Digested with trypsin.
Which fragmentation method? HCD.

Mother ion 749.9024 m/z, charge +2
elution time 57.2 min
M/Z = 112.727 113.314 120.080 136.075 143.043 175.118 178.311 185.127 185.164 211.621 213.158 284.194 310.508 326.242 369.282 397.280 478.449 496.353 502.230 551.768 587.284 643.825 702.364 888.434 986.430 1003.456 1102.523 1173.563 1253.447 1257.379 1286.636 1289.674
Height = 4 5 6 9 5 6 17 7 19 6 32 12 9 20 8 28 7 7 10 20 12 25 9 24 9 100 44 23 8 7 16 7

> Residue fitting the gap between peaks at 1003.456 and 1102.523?
A residue mass of 99.068, that of valine (V), matches the observed gap of 99.067.

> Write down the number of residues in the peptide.
13 residues.

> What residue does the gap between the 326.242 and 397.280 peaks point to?
With a residue mass of 71.037, alanine (A) matches the gap of 71.038.

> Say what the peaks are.
136.075 [imm. Y] | 175.118 [y1+] | 185.127 [internal-LA] | 185.164 [a2+] | 213.158 [b2+] | 284.194 [internal-VLA] | 326.242 [b3+] | 369.282 [a4+] | 397.280 [b4+] | 496.353 [b5+] | 502.230 [y8++] | 551.768 [y9++] | 587.284 [y10++] | 643.825 [y11++] | 702.364 [y5+] | 888.434 [y7+] | 986.430 [y8-NH3+] | 1003.456 [y8+] | 1102.523 [y9+] | 1173.563 [y10+] | 1286.636 [y11+]

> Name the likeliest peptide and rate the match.
LVLAVN(deam)GEIYNHR [firm]

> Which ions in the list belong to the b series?
b2, b3, b4 and b5.